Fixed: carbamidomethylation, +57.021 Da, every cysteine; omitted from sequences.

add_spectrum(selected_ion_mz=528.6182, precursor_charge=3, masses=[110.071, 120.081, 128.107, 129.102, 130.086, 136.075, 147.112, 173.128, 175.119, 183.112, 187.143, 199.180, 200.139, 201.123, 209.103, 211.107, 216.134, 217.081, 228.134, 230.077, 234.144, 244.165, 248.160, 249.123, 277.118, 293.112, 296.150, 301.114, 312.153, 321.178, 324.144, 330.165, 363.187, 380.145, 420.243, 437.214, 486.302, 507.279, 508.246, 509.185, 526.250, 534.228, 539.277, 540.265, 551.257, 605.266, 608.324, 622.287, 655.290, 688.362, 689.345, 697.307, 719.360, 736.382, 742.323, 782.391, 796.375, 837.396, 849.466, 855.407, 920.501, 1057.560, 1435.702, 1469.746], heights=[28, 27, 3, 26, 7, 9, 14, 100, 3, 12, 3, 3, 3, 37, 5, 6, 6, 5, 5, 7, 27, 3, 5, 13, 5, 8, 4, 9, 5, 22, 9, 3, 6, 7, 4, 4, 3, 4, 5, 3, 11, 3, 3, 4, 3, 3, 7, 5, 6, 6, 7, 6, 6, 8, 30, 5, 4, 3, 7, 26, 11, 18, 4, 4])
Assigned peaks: y1 +K 147.11; y2 +S 234.14; y3 +S 321.18; y4 +V 420.24; y5 +S 507.28; y6 +T 608.32; y7 +Q 736.38; y8 +I 849.47; y9 +A 920.50; y10 +H 1057.56; b2 +LN 228.13; y1-18 129.10; y1-17 130.09; y2-18 216.13; y6-17^2+ 296.15; b2-17 211.11; a2 200.14; int NDA 301.11; int DALH 437.21; H immonium 110.07
What it could be:
1. LNDALHAIQTSVSSK (99%)
Molecular formula: C67H114N20O24; Error: +0.8 ppm; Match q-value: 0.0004; Measured neutral mass: 1582.833 Da; Order not fixed by the main ion series: L1-N2, D3-L5

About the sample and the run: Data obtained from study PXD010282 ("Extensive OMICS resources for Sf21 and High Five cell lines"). Species in the dataset: Spodoptera frugiperda and Trichoplusia ni. Conditions of this sample: strain: Sf21; material: cells; extract: tryptic peptides, high pH reversed-phase prefractionated; method: MaxQuant Andromeda peak list, HCD FTMS. Digestion enzyme: trypsin. Fragments with a clear isotope pattern were recalculated as singly charged ions.